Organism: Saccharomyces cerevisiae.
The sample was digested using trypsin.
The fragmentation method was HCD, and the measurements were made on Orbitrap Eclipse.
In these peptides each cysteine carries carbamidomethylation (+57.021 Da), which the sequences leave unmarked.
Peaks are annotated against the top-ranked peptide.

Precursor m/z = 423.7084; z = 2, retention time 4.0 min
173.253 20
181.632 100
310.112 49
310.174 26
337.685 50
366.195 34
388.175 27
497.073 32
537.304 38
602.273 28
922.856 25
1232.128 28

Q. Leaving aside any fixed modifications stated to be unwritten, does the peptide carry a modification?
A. No reportable modification.

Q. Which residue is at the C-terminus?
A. Residue: lysine (K).

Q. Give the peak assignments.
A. y2 = 310.174 | y4 = 537.304 | y5++ = 337.685 | y6++ = 366.195 | b3 = 310.112

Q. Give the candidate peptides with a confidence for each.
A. DGHLNYK
Reliability: firm, 99%

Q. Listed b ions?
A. b3.

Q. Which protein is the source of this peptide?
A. Cell wall protein CWP1 (CWP1, P28319), residues 99 to 105.